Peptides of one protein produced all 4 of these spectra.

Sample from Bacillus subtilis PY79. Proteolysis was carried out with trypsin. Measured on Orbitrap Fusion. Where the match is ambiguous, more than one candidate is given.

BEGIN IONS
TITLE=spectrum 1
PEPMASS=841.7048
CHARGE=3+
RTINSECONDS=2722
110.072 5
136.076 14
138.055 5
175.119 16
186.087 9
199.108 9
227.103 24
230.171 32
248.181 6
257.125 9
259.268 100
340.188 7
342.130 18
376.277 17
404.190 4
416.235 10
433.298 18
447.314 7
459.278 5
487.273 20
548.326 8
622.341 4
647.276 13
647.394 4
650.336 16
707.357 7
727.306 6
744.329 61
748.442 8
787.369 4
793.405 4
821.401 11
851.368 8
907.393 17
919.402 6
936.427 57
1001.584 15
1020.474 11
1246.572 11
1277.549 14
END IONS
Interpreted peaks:
y1	175.119
y3	404.190
y6	647.276
y7	744.329
y8	907.393
y9	1020.474
y11	1246.572
b2	416.235
b3	487.273
b4	650.336
b5	707.357
b6	821.401
b7	936.427
b10	1277.549
y7-NH3	727.306
b7-NH3	919.402
a3	459.278
a4	622.341
a6	793.405
internal PE-CO	199.108
internal PE	227.103
internal PEL	340.188
internal DPE	342.130
immonium Y	136.076
whole tag	230.171
Top candidate: (tmt)-GEAYGNDPEDPELYPGGENDR, probability 0.99

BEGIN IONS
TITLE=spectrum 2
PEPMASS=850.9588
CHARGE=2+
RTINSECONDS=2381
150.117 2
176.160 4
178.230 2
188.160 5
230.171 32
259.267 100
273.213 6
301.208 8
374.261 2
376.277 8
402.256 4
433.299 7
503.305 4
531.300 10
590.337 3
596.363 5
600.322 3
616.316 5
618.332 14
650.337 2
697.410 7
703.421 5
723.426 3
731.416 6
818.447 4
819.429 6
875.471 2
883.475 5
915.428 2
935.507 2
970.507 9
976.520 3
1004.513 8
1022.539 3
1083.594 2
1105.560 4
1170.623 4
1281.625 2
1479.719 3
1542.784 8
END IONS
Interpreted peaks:
y1	376.277
y2	433.299
y3	596.363
y4	697.410
y6	883.475
y7	970.507
y8	1083.594
y9	1170.623
y10++	650.337
b1	301.208
b2	402.256
b3	531.300
b4	618.332
b5	731.416
b6	818.447
b7	875.471
b8	1004.513
b9	1105.560
b4-H2O	600.322
a1	273.213
a2	374.261
a3	503.305
a4	590.337
a5	703.421
a8	976.520
whole tag	230.171
Top candidate: (tmt)-ATESISGETYGK(tmt), probability 0.99

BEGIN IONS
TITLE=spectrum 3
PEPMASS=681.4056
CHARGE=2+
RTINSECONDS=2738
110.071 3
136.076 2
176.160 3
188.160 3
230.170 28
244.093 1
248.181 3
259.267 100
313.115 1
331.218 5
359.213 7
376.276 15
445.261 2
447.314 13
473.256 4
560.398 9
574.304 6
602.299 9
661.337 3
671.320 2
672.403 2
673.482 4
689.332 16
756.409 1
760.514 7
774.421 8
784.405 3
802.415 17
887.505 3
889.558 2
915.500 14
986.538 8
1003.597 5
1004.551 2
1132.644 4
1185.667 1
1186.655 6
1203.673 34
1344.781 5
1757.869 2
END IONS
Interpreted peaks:
y1	376.276
y2	447.314
y3	560.398
y4	673.482
y5	760.514
y6	889.558
y7	1003.597
b1	359.213
b2	473.256
b3	602.299
b4	689.332
b5	802.415
b6	915.500
b7	986.538
b4-H2O	671.320
b5-H2O	784.405
a1	331.218
a2	445.261
a3	574.304
a4	661.337
a5	774.421
a6	887.505
p-H2O++	672.403
internal NE	244.093
whole tag	230.170
Top candidate: (tmt)-ENESLLAK(tmt), probability 0.99

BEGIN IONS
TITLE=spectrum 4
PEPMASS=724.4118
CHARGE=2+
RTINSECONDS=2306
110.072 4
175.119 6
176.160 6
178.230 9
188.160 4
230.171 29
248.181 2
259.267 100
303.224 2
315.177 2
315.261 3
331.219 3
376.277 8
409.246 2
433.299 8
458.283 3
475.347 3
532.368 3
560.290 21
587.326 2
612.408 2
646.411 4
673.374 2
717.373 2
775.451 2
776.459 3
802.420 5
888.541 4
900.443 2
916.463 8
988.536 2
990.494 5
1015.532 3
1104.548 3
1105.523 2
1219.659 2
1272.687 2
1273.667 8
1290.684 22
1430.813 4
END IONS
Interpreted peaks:
y1	376.277
y2	433.299
y3	532.368
y4	646.411
y5	775.451
y6	888.541
b1	331.219
b3	560.290
b4	673.374
b5	802.420
b6	916.463
b7	1015.532
a1	303.224
whole tag	230.171
Top candidate: (tmt)-TNDIENVGK(tmt), probability 0.99

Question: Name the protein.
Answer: Alanine--tRNA ligase (alaS, O34526).

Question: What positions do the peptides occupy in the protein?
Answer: TNDIENVGK (72-80), GEAYGNDPEDPELYPGGENDR (177-197), ATESISGETYGK (256-267), ENESLLAK (747-754).

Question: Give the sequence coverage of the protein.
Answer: Residue count: 50 covered of 878 total (6%).